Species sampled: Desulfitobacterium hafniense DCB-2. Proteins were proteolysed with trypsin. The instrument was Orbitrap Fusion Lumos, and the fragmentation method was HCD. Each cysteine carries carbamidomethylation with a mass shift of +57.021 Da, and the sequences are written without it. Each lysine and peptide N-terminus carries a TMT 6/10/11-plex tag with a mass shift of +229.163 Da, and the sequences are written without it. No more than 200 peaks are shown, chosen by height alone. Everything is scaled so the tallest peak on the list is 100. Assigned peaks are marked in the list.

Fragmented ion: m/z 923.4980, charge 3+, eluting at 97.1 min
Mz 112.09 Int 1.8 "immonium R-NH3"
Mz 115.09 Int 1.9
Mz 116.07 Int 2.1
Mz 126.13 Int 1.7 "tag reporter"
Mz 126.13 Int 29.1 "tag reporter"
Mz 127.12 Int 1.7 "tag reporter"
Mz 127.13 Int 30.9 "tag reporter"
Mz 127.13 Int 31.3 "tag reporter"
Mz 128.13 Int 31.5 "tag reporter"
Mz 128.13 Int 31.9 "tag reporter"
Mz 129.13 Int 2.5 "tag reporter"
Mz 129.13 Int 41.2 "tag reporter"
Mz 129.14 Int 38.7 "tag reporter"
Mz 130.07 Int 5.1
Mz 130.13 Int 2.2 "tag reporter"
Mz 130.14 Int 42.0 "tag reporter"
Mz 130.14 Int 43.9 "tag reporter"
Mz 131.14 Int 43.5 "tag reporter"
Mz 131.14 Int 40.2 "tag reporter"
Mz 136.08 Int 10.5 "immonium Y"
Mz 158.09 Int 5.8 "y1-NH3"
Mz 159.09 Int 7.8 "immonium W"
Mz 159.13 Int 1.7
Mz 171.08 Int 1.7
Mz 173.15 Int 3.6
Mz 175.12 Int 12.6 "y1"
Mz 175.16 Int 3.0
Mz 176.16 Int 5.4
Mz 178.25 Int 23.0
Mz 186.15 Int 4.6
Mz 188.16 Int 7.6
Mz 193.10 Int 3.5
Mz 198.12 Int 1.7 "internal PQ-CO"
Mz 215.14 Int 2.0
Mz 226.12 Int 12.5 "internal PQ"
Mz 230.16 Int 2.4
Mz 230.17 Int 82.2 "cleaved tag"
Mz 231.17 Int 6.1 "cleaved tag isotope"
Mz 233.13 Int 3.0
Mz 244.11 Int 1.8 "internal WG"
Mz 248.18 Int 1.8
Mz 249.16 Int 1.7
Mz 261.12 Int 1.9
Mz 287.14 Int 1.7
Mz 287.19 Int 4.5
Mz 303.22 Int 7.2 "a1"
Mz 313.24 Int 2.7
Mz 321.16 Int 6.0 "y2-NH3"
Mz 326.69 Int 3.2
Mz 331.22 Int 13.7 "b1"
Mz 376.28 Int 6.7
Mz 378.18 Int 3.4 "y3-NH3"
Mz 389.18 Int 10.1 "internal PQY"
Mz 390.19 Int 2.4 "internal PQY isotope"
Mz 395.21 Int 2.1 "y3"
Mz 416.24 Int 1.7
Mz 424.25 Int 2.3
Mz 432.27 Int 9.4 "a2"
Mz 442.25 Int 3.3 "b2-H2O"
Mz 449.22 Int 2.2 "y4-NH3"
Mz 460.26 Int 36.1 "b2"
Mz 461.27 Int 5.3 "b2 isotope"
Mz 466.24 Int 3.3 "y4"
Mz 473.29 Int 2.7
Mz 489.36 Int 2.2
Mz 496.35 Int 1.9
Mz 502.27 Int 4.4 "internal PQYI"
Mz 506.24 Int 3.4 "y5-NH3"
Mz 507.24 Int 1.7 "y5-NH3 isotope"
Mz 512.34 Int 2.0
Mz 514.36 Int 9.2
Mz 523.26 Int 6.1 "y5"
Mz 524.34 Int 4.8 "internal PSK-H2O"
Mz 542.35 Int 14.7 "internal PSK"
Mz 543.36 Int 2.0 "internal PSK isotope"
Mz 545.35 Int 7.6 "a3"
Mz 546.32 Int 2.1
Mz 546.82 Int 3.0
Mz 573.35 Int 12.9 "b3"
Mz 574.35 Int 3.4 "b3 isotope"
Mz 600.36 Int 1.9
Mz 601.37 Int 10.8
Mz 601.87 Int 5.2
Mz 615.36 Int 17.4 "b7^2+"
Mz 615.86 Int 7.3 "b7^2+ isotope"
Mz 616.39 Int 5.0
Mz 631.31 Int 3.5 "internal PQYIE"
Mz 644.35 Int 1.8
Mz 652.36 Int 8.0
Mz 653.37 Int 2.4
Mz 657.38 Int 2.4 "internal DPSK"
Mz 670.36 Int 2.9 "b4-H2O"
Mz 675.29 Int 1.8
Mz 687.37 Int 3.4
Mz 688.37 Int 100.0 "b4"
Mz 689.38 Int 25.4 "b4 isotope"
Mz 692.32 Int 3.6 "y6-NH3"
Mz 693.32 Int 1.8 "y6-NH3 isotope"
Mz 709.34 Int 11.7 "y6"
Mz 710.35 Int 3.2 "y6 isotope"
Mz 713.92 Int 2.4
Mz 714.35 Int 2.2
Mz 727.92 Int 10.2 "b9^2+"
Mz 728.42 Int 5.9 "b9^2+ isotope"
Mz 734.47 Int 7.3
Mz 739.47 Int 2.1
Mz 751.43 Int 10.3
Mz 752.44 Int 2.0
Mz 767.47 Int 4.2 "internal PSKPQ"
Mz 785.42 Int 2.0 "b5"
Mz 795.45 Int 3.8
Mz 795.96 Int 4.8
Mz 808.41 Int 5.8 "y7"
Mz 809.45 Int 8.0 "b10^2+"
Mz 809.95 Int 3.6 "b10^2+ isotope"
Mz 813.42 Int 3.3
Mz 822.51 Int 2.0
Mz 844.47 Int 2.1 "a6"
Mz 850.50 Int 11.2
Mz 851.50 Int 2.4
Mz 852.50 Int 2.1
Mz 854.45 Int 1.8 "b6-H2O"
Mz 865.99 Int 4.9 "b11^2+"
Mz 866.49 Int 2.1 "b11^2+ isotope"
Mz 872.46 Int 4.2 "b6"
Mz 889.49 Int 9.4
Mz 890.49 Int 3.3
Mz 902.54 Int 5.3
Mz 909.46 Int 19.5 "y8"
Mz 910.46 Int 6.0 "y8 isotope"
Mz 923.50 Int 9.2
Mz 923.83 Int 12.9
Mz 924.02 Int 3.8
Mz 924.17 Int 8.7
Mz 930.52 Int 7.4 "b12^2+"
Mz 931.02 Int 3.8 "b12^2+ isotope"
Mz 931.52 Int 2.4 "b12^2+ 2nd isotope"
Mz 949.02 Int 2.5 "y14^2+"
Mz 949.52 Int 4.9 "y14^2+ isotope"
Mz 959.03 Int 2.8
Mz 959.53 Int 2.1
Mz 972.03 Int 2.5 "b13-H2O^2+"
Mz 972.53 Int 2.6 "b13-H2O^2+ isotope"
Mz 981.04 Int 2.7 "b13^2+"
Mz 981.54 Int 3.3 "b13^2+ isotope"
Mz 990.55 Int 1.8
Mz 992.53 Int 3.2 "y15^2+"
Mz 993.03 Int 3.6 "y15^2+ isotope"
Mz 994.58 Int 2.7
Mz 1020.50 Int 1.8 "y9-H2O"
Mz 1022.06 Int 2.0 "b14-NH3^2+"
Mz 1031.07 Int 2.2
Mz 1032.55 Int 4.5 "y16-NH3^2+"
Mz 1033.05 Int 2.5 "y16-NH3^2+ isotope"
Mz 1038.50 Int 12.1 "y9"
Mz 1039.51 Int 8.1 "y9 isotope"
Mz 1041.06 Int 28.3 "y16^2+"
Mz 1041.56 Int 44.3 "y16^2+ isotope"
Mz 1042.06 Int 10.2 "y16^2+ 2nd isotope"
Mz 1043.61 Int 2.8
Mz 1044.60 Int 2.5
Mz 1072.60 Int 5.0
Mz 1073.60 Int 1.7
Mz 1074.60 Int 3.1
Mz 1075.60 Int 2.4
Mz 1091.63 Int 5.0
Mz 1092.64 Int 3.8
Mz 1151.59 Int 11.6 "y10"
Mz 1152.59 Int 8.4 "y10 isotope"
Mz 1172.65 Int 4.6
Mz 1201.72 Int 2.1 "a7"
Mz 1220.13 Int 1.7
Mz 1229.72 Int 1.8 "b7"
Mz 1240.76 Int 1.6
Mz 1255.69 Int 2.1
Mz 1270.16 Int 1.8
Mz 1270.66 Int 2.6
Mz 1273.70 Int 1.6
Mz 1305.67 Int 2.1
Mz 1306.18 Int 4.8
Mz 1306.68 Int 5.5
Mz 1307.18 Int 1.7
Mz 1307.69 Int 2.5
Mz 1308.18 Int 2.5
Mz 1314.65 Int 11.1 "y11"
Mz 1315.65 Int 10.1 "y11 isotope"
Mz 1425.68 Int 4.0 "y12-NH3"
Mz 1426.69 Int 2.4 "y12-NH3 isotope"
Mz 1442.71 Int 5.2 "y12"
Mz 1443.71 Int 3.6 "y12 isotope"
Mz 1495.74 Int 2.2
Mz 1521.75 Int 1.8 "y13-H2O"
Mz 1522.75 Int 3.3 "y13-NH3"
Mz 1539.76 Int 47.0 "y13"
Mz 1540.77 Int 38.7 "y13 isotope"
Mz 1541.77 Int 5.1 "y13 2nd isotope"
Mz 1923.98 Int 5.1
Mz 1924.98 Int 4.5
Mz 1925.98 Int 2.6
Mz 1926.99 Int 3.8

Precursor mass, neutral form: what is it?
It is 2767.472 Da, since (m/z − 1.00728) × 3 gives that value.

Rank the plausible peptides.
* TEIDPSKPQYIETVWGAGYR	0.99